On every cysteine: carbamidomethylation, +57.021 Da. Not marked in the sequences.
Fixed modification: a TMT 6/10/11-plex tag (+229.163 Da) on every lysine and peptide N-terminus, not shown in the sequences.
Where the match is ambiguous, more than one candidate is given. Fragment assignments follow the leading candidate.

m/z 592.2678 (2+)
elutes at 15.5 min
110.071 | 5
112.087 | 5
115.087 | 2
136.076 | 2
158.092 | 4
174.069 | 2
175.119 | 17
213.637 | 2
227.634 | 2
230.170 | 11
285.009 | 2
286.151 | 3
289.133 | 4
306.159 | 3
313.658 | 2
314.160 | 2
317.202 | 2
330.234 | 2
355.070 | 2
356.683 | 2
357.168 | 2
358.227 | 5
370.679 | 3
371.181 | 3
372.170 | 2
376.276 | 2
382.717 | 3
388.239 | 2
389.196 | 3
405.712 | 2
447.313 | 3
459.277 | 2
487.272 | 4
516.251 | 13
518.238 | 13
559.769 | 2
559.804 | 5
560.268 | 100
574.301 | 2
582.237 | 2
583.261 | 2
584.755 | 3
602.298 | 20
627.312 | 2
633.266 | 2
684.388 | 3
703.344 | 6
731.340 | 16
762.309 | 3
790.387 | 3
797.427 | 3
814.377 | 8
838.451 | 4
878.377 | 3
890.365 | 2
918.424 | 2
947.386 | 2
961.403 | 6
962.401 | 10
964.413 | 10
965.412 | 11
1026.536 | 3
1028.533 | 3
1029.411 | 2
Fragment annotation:
m/z 112.09: imm(R-NH3)
m/z 158.09: y1-NH3
m/z 175.12: y1
m/z 230.17: intact tag
m/z 289.13: y2-NH3
m/z 306.16: y2
m/z 330.23: a1
m/z 358.23: b1
m/z 389.20: y3-CH4SO
m/z 459.28: a2
m/z 487.27: b2
m/z 518.24: y4-CH4SO
m/z 560.27: precursor-CH4SO++
m/z 574.30: a3
m/z 582.24: y4
m/z 583.26: precursor-H2O++
m/z 602.30: b3
m/z 633.27: y5-CH4SO
m/z 703.34: a4
m/z 731.34: b4
m/z 762.31: y6-CH4SO
m/z 814.38: b5-CH4SO
m/z 878.38: b5
Sequences that fit:
- QEDEM[Oxidation]MR | confident
Modified residues: oxidation on M5; Elemental formula: C43[13C]4H79N12[15N]O18S2; Calculated monoisotopic mass: 1182.5212 Da; Taxon: Mus musculus; Measured neutral mass: 1182.521 Da

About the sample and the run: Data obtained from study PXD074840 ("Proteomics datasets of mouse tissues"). The sample analysed here came from Mus musculus. Sample details: strain: C57BL/6N; sex: male and female mixed in TMT set. Enzymatic digestion was performed using trypsin. Spectra were acquired by HCD fragmentation; the instrument was Orbitrap Exploris 240.